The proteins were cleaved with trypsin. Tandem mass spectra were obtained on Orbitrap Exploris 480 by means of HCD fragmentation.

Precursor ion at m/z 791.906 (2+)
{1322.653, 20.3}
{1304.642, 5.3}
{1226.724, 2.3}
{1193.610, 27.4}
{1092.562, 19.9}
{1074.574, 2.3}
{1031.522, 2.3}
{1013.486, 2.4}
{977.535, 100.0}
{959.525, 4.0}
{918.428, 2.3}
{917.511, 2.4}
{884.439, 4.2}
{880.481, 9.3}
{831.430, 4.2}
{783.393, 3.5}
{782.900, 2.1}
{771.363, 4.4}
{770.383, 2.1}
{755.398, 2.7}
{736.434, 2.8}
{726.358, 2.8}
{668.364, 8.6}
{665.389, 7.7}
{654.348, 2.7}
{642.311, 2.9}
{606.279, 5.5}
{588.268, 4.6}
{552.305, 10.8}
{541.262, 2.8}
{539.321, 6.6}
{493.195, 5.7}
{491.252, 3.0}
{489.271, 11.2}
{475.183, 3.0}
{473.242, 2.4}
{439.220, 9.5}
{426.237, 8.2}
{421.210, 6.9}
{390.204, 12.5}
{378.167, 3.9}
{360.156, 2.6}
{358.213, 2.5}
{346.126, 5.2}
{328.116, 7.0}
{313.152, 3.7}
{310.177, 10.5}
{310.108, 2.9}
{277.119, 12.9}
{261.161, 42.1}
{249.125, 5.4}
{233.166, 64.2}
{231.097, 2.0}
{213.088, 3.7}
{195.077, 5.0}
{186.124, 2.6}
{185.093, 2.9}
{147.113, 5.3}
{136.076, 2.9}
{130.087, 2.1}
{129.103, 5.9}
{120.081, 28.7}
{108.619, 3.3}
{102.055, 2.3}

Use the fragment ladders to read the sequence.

The neutral mass calculated from the precursor m/z 791.906 and charge 2+ is 1581.797 Da.

For the y series, read from the C-terminus and start from water plus a proton (19.018):
y1 147.113: +128.095 = K
y2 310.177: +163.064 = Y
y3 439.220: +129.043 = E
y4 552.305: +113.085 = L/I
y5 665.389: +113.084 = L/I
y6 736.434: +71.045 = A
y8 880.481: +144.047 = possibly G + S (order not shown)
y9 977.535: +97.054 = P
y10 1092.562: +115.027 = D
y11 1193.610: +101.048 = T
y12 1322.653: +129.043 = E
What remains between the final y ion and the whole peptide (MH+)? 260.15 = possibly F + L/I (order not shown)

b ladder, starting at 1.007 for a proton, read from the N-terminus:
b2 261.161: +260.154 = possibly F + L/I (order not shown)
b3 390.204: +129.043 = E
b4 491.252: +101.048 = T
b5 606.279: +115.027 = D
b ion 918.428: +312.149 = an unassigned stretch

These steps get as far as <260.154>ETDP<144.047>ALLEYK, leaving the gaps open. Any L could be I.

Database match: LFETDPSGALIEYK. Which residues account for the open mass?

LF weighs 260.152, for the gap of 260.154.
SG weighs 144.053, for the gap of 144.047.
The whole peptide comes to 1581.793 Da, against 1581.797 measured.

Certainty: secure
What each peak is: 977.535: y9 | 233.166: a2 | 261.161: b2 | 120.081: imm. F | 1193.610: y11 | 1322.653: y12 | 1092.562: y10 | 277.119: FE internal | 390.204: b3 | 489.271: y9^2 | 552.305: y4 | 310.177: y2 | 439.220: y3 | 880.481: y8 | 426.237: PSGAL internal | 665.389: y5 | 328.116: ETD-H2O internal | 421.210: y3-H2O | 539.321: PSGALI internal | 129.103: y1-H2O | 493.195: FETD internal | 606.279: b5 | 249.125: FE-CO internal | 147.113: y1 | 1304.642: y12-H2O | 346.126: ETD internal | 588.268: b5-H2O | 959.525: y9-H2O | 378.167: FET internal | 313.152: PSGA internal | 213.088: DP internal | 783.393: parent-NH3^2 | 491.252: b4 | 136.076: imm. Y | 185.093: PS internal | 736.434: y6 | 726.358: y13-H2O^2 | 360.156: FET-H2O internal | 473.242: b4-H2O | 102.055: imm. E | 918.428: b9 | 130.087: y1-NH3 | 782.900: parent-H2O^2 | 231.097: ET internal